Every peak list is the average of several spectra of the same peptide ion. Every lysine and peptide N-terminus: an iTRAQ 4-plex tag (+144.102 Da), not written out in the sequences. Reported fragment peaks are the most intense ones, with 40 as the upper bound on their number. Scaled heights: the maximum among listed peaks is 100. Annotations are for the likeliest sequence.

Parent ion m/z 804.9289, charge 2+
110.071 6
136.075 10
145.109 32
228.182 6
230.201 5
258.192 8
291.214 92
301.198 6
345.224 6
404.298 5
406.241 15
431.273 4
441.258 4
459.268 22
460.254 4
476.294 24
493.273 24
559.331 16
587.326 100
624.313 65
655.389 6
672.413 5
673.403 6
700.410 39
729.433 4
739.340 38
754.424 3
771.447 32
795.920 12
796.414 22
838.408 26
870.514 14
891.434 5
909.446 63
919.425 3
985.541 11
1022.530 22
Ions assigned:
291.214 y1+ +K
406.241 y2+ +D
493.273 y3+ +S
624.313 y4+ +M
739.340 y5+ +D
838.408 y6+ +V
909.446 y7+ +A
1022.530 y8+ +I
258.192 b1+ +I
345.224 b2+ +S
459.268 b3+ +N
587.326 b4+ +Q
700.410 b5+ +I
771.447 b6+ +A
870.514 b7+ +V
985.541 b8+ +D
891.434 y7-H2O+
441.258 b3-H2O+
754.424 b6-NH3+
230.201 a1+
431.273 a3+
559.331 a4+
672.413 a5+
795.920 p-H2O++
796.414 p-NH3++
145.109 intact tag
Sequence: ISNQIAVDMSDK
Reliability: 99%
Elemental formula: C62[13C]6H117N17[15N]2O23S
Theoretical neutral mass: 1607.8432 Da
Explained intensity: 90%
Cleavages seen: 11 of 11

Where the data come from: Organism: Plasmodium falciparum. Tandem mass spectra were obtained by HCD.